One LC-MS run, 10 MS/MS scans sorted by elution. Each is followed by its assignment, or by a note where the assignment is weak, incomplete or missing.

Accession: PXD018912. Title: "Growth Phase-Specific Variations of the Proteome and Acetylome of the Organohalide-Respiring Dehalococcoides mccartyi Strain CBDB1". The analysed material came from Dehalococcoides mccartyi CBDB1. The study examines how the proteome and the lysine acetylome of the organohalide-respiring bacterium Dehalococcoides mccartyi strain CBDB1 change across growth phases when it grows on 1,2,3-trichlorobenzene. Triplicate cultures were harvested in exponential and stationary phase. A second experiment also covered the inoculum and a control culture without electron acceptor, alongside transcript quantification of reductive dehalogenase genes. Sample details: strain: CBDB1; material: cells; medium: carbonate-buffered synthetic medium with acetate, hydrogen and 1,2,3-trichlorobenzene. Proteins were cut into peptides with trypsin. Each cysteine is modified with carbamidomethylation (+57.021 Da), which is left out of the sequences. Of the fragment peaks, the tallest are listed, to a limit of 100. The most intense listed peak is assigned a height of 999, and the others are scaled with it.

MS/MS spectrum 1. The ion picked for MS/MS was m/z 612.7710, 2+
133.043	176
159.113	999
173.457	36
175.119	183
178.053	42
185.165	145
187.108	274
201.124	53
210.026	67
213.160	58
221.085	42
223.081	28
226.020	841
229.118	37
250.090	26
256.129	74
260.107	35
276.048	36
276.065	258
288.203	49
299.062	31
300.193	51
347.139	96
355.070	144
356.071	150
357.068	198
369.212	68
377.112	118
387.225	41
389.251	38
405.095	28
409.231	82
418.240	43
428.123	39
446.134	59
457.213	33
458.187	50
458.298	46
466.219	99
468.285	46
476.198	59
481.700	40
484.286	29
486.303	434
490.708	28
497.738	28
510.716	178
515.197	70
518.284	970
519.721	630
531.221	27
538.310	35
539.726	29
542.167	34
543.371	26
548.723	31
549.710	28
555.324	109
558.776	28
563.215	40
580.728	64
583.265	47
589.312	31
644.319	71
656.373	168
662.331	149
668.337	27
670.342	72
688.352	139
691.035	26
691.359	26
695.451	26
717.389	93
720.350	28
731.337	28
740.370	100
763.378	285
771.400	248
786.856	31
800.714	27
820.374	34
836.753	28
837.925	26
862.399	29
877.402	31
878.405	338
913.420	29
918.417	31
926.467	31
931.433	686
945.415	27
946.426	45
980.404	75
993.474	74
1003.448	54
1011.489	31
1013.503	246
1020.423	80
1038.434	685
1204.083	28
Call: none found
Observed mass: 1223.527 Da

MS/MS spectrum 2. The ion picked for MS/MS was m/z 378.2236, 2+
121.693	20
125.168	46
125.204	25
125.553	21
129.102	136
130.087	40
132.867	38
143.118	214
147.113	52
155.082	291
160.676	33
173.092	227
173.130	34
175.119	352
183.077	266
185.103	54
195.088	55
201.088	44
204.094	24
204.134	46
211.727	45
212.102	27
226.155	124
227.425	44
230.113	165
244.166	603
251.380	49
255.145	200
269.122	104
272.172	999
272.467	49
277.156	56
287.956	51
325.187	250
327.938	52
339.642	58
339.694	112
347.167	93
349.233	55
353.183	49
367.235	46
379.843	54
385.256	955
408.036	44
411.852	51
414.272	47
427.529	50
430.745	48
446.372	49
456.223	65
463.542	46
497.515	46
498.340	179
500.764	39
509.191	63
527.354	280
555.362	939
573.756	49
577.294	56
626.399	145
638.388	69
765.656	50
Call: EAGLLPR
P(correct): 99%
Not ruled out: none found
Observed mass: 754.433 Da
Order not shown by the fragments: none
Peak assignments: y2 = 272.172, y3 = 385.256, y5 = 555.362, y1 = 175.119, b2-H2O = 183.077, a2 = 173.092, y2-NH3 = 255.145, y4 = 498.340, a3 = 230.113, y6 = 626.399, b4-H2O = 353.183, b2 = 201.088

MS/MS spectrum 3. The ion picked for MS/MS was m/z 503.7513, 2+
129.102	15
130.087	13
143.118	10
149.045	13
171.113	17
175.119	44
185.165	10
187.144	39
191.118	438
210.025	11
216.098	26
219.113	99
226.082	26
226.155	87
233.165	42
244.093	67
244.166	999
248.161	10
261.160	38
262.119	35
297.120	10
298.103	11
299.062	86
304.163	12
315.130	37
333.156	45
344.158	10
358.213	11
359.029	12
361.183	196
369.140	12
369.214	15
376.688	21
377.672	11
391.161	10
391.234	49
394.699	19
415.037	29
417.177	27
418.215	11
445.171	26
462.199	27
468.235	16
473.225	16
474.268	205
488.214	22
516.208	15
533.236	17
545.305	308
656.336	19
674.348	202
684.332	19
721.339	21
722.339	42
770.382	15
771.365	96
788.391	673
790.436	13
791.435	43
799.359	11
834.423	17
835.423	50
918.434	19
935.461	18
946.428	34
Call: AFNEALGER
P(correct): 99%
Not ruled out: none found
Observed mass: 1005.488 Da
Order not shown by the fragments: none
Peak assignments: y7 = 788.391, a2 = 191.118, y5 = 545.305, y4 = 474.268, y6 = 674.348, y3 = 361.183, b2 = 219.113, y7-NH3 = 771.365, NE internal = 244.093, b3 = 333.156, y1 = 175.119, NEA internal = 315.130, FN internal = 262.119, b4 = 462.199, NE-H2O internal = 226.082, NE-CO internal = 216.098, b4-NH3 = 445.171, y6-H2O = 656.336, y8-NH3 = 918.434, y7²⁺ = 394.699, y8 = 935.461, LG internal = 171.113, b5 = 533.236, y8²⁺ = 468.235, y7-H2O = 770.382, b5-NH3 = 516.208, y2 = 304.163, NEA-H2O internal = 297.120, LG-CO internal = 143.118, y3-NH3 = 344.158, FNE internal = 391.161

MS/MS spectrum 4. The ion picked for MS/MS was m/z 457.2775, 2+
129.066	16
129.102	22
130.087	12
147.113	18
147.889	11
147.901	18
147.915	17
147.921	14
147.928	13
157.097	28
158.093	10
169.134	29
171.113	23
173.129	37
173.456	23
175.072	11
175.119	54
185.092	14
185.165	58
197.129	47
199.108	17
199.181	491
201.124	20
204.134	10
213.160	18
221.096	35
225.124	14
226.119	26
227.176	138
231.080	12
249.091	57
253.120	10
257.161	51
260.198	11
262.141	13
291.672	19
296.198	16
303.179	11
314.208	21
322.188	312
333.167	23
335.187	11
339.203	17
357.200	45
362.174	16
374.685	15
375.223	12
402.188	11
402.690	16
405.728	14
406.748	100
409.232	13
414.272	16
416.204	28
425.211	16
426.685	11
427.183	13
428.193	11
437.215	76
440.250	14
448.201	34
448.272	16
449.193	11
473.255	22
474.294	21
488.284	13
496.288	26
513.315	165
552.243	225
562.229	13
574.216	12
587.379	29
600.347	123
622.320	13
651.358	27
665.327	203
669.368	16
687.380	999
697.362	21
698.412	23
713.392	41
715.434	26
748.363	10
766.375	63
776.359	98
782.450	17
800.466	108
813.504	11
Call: LLSSPIQR
P(correct): 95%
Not ruled out: none found
Observed mass: 912.540 Da
Order not shown by the fragments: P5-I6
Peak assignments: y6 = 687.380, a2 = 199.181, y4 = 513.315, b2 = 227.176, y5 = 600.347, y7 = 800.466, y1 = 175.119, y4²⁺ = 257.161, LS-CO internal = 173.129, SP-CO internal = 157.097, y4-NH3 = 496.288, b3 = 314.208, LS internal = 201.124, y5-H2O²⁺ = 291.672, y7-H2O = 782.450, PIQ internal = 339.203, precursor-H2O²⁺ = 448.272, y6-H2O = 669.368, b3-H2O = 296.198, SP internal = 185.092, y2 = 303.179, SS internal = 175.072, y6-H2O²⁺ = 335.187, y1-NH3 = 158.093

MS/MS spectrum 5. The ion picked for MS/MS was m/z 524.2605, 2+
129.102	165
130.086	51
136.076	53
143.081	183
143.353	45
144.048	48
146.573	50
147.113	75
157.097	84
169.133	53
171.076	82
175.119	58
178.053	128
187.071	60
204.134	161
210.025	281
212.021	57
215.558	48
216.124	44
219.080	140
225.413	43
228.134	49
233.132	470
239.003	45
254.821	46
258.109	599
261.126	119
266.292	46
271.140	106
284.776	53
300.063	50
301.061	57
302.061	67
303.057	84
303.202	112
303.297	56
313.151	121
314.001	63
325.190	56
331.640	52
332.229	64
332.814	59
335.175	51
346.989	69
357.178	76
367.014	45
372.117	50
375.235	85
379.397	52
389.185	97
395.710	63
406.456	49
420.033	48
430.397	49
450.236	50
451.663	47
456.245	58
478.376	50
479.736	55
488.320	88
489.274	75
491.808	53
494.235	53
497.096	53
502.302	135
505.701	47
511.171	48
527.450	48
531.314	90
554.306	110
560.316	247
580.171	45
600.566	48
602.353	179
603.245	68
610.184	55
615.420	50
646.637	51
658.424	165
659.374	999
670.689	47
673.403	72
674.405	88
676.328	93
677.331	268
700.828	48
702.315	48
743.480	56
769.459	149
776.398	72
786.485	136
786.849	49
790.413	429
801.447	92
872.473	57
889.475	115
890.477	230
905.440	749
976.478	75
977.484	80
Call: AADMGADLVGK
P(correct): 99%
Not ruled out: none found
Observed mass: 1046.506 Da
Order not shown by the fragments: D7-L8
Peak assignments: y7 = 659.374, y9 = 905.440, b3 = 258.109, y8 = 790.413, b2 = 143.081, y6 = 602.353, y1-H2O = 129.102, y2 = 204.134, y3 = 303.202, y5 = 531.314, y10 iso1 = 977.484, GADL internal = 357.178, y1 = 147.113, y10 = 976.478, y8²⁺ = 395.710, y10-H2O²⁺ = 479.736, y1-NH3 = 130.086
Further peaks fit a co-eluting peptide: GVDTLANTVR/2 at m/z 523.29, with b2 = 157.097, y1 = 175.119, y3 = 375.235, y4 = 489.274, y5 = 560.316, y6 = 673.403, y8 = 889.475

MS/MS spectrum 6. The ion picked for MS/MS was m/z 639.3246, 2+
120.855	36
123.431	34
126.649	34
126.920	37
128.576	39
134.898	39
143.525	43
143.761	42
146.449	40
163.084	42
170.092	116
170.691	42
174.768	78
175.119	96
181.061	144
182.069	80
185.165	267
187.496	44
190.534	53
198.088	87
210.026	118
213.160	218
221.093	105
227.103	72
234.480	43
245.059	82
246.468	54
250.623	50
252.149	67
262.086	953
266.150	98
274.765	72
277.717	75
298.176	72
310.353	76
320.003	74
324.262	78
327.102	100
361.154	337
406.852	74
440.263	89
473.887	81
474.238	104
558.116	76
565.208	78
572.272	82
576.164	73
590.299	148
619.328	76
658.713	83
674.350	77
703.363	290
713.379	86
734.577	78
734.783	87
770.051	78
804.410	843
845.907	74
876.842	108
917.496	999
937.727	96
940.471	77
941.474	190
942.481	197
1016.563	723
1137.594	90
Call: NM(+15.99)VITAQELDK
P(correct): 90%
Not ruled out: none found
Observed mass: 1276.635 Da
Order not shown by the fragments: N1-M2, A6-K11
Peak assignments: y8 = 917.496, b2 = 262.086, y7 = 804.410, y9 = 1016.563, b3 = 361.154, y6 = 703.363, VI-CO internal = 185.165, VI internal = 213.160, b4 = 474.238, b2-CH4SO = 198.088, b2-NH3 = 245.059

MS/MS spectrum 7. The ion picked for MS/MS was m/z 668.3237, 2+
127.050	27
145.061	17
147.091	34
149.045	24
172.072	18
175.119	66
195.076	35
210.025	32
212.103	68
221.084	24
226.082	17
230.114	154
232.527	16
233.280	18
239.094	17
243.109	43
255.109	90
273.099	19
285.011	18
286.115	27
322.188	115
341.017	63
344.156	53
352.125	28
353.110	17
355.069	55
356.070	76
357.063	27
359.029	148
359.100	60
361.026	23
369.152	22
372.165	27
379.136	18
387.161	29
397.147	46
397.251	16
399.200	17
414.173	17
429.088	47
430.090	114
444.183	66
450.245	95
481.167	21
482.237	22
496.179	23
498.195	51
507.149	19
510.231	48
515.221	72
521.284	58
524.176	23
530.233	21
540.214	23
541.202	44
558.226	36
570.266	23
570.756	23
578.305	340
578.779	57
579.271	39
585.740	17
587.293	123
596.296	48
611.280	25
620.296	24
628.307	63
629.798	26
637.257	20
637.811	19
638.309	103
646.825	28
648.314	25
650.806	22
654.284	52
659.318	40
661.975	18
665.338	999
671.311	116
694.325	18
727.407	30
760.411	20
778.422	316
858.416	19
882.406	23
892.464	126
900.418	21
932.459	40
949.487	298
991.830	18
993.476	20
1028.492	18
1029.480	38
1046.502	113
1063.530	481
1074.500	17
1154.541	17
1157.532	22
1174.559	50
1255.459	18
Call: not identified
Observed mass: 1334.633 Da

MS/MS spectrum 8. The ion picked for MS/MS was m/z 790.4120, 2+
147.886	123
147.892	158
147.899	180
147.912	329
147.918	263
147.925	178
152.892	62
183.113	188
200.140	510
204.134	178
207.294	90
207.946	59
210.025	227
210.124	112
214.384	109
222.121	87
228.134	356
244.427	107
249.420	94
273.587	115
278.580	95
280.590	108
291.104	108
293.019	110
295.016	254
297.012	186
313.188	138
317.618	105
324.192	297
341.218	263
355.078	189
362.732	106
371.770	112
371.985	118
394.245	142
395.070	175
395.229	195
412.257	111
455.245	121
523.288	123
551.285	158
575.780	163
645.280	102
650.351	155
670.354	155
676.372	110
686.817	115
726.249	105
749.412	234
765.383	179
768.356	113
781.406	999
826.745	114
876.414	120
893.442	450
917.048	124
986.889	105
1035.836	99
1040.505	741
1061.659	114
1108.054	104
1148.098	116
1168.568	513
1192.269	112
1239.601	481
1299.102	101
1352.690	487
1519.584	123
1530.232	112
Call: QVLAQFQDVSM(+15.99)LGK
P(correct): 99%
Not ruled out: none found
Observed mass: 1578.809 Da
Order not shown by the fragments: Q1-V2, S10-L12, G13-K14
Peak assignments: precursor-H2O²⁺ = 781.406, y9 = 1040.505, y10 = 1168.568, a2 = 200.140, y12 = 1352.690, y11 = 1239.601, y8 = 893.442, b2 = 228.134, b3-NH3 = 324.192, b3 = 341.218, b4-NH3 = 395.229, y7 = 765.383, y2 = 204.134, y10-H2O²⁺ = 575.780, y5 = 551.285, y6 = 650.351, b6-NH3 = 670.354, b4-H2O = 394.245, LAQ internal = 313.188, b5-NH3 = 523.288, y8-NH3 = 876.414, b2-H2O = 210.124, b4 = 412.257

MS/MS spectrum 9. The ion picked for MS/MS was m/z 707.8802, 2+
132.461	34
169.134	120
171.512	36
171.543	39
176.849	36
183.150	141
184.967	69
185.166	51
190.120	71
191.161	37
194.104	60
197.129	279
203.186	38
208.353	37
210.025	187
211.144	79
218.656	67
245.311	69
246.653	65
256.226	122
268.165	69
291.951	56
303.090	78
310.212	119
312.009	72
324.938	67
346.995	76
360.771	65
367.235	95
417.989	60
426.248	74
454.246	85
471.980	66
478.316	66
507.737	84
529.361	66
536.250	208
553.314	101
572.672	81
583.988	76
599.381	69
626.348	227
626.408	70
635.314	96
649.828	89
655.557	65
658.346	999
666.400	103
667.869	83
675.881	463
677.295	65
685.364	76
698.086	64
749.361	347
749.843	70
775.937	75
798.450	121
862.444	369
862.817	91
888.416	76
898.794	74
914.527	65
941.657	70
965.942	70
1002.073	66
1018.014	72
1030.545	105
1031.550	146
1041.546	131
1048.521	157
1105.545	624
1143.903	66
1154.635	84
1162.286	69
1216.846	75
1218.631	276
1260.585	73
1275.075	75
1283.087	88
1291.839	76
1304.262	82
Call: VPLGWLNVGNM(+15.99)AK
P(correct): 99%
Not ruled out: none found
Observed mass: 1413.746 Da
Order not shown by the fragments: G9-K13
Peak assignments: y12²⁺ = 658.346, y10 = 1105.545, precursor-CH4SO²⁺ = 675.881, y8 = 862.444, y7 = 749.361, b2 = 197.129, y11 = 1218.631, y12-CH4SO²⁺ = 626.348, y5 = 536.250, y9 = 1048.521, PL-CO internal = 183.150, y10-CH4SO = 1041.546, y8-CH4SO = 798.450, a2 = 169.134, b3 = 310.212, b6 = 666.400, b5 = 553.314, y6 = 635.314, b4 = 367.235, y12-NH3²⁺ = 649.828, PLGW internal = 454.246, y11-CH4SO = 1154.635, PL internal = 211.144, y7-CH4SO = 685.364, PLG internal = 268.165

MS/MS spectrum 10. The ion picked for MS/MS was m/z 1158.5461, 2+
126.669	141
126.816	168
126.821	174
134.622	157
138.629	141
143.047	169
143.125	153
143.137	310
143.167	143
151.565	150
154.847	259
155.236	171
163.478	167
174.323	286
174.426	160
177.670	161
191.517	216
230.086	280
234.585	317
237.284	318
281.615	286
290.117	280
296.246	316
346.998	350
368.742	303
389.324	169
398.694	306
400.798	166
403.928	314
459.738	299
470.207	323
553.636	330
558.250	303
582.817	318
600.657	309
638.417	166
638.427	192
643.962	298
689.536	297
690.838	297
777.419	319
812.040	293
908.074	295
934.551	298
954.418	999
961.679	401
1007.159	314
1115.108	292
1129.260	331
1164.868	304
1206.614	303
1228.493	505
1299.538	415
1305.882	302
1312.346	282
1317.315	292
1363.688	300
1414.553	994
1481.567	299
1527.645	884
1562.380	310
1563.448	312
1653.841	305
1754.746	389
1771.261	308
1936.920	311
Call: ALITYNIIDANCPGCGLCYK
P(correct): 90%
Not ruled out: none found
Observed mass: 2315.078 Da
Order not shown by the fragments: A1-Y5, N6-I7, N11-C12, P13-L17, C18-K20
Peak assignments: y8 = 954.418, y12 = 1414.553, y13 = 1527.645, y10 = 1228.493, y11 = 1299.538, y15 = 1754.746, y3 = 470.207